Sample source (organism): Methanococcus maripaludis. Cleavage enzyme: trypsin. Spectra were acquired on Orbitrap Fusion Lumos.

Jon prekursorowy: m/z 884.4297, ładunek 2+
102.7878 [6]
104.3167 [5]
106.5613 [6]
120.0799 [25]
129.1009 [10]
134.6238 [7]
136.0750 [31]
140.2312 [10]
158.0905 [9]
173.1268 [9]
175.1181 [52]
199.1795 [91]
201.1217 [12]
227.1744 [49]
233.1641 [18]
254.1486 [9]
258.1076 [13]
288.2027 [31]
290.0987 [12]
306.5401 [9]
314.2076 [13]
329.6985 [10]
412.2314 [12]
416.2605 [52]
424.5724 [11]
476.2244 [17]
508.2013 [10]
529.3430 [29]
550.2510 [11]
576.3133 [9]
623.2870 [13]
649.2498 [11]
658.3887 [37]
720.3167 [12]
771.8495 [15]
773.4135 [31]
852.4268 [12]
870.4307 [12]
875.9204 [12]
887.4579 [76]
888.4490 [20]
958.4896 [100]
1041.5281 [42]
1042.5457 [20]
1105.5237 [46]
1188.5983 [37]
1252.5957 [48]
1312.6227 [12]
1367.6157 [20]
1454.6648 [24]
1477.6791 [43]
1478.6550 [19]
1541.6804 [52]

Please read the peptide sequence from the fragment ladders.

The precursor is at m/z 884.4297, its charge is 2+, and its neutral mass is 1766.845 Da.

y ions, from the C-terminus, starting at water plus a proton (19.018):
y1 175.1181: +156.1003 = R
y2 288.2027: +113.0846 = L/I
y3 416.2605: +128.0578 = Q
y4 529.3430: +113.0825 = L/I
y5 658.3887: +129.0457 = E
y6 773.4135: +115.0248 = D
y7 887.4579: +114.0444 = N
y8 958.4896: +71.0317 = A
y9 1105.5237: +147.0341 = M(+15.99)
y10 1252.5957: +147.0720 = F
y11 1367.6157: +115.0200 = D
y12 1454.6648: +87.0491 = S
y13 1541.6804: +87.0156 = S
From the last y ion to the intact peptide (MH+): 226.17 = possibly L/I + L/I

The b series goes from the N-terminus, and its starting value is a proton (1.007):
b2 227.1744: +226.1671 = possibly L/I + L/I
b3 314.2076: +87.0332 = S

Partial sequence: [gap 226.1671]SSDFM(+15.99)ANDELQLR. Any L could be I.

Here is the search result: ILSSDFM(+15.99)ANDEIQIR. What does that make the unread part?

IL weighs 226.168, for the gap of 226.1671.
Total: 1766.851 Da calculated, 1766.845 Da from the precursor.

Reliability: very strong
Fragment ions:
175.1181,y1
288.2027,y2
416.2605,y3
529.3430,y4
658.3887,y5
773.4135,y6
887.4579,y7
958.4896,y8
1105.5237,y9
1252.5957,y10
1367.6157,y11
1454.6648,y12
1541.6804,y13
227.1744,b2
314.2076,b3
158.0905,y1-NH3
870.4307,y7-NH3
1041.5281,y9-CH4SO
1188.5983,y10-CH4SO
1477.6791,y13-CH4SO
199.1795,a2
852.4268,p-CH4SO++
875.9204,p-NH3++
173.1268,int(LS-CO)
201.1217,int(LS)
290.0987,int(SSD)
120.0799,immonium F